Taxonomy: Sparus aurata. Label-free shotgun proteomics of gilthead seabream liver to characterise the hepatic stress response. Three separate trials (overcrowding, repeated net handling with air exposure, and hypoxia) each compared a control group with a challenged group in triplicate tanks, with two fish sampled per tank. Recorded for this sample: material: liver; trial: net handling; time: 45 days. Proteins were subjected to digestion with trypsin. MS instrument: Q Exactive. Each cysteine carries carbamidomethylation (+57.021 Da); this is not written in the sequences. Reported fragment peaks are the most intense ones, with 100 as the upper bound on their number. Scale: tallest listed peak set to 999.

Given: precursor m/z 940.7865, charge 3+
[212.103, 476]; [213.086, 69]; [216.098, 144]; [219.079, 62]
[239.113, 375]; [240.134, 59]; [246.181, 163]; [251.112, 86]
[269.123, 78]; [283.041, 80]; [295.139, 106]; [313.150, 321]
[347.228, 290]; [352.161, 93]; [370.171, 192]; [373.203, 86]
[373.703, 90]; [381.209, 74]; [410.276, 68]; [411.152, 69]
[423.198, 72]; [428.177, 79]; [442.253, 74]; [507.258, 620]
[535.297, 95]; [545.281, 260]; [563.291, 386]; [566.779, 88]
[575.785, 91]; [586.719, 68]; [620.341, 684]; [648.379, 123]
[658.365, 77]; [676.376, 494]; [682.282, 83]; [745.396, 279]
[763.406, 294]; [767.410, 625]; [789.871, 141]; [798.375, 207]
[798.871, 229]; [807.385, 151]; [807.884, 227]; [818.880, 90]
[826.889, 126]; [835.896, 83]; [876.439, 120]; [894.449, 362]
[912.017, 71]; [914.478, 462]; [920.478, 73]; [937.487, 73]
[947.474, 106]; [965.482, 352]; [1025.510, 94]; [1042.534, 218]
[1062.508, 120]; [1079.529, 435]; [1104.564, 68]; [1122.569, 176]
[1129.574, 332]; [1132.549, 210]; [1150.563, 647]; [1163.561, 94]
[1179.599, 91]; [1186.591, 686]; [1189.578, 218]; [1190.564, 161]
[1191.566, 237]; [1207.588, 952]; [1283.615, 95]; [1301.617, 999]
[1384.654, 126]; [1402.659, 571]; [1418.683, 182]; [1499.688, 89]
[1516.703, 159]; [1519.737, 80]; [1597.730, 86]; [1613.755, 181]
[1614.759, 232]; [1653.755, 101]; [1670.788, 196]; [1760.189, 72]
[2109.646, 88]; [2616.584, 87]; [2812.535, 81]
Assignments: {"246.181": "y(2) +VK", "347.228": "y(3) +T", "507.258": "y(4) +C", "620.341": "y(5) +L", "767.410": "y(6) +F", "914.478": "y(7) +F", "1042.534": "y(8) +Q", "1129.574": "y(9) +S", "1186.591": "y(10) +G", "1301.617": "y(11) +N(+0.98)", "1402.659": "y(12) +T", "1516.703": "y(13) +N", "1613.755": "y(14) +P", "807.385": "y(14) 2+", "1670.788": "y(15) +G", "835.896": "y(15) 2+", "239.113": "b(2) +HT", "563.291": "b(6)", "676.376": "b(7) +L", "763.406": "b(8) +S", "894.449": "b(9) +M", "965.482": "b(10) +A", "1079.529": "b(11) +N", "1150.563": "b(12) +A", "575.785": "b(12) 2+", "1207.588": "b(13) +G", "1418.683": "b(15) +PN", "1519.737": "b(16) +T", "1025.510": "y(8)-NH3", "1283.615": "y(11)-H2O", "1384.654": "y(12)-H2O", "1499.688": "y(13)-NH3", "798.375": "y(14)-H2O 2+", "798.871": "y(14)-NH3 2+", "1653.755": "y(15)-NH3", "826.889": "y(15)-H2O 2+", "545.281": "b(6)-H2O", "658.365": "b(7)-H2O", "745.396": "b(8)-H2O", "373.203": "b(8)-H2O 2+", "876.439": "b(9)-H2O", "947.474": "b(10)-H2O", "1062.508": "b(11)-NH3", "1132.549": "b(12)-H2O", "566.779": "b(12)-H2O 2+", "1189.578": "b(13)-H2O", "1190.564": "b(13)-NH3", "535.297": "a(6)", "648.379": "a(7)", "937.487": "a(10)", "1122.569": "a(12)", "1179.599": "a(13)", "212.103": "internal-PN", "216.098": "internal-NT", "219.079": "internal-SM", "269.123": "internal-GPN", "295.139": "internal-PNT-H2O", "313.150": "internal-PNT", "370.171": "internal-GPNT", "423.198": "internal-QFF", "428.177": "internal-PNTN(+0.98)", "807.884": "y(14) 2+ 13C", "1614.759": "y(14) 13C"}
What it could be:
1. HTGPGILSMANAGPNTN(+0.98)GSQFFLCTVK - 0.99
PTMs: deamidation on N17
Error: +0.2 ppm
Share of listed intensity explained: 89%
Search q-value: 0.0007
Measured neutral mass: 2819.338 Da
Order not shown by the fragments: H1-T2, G3-I6, V26-K27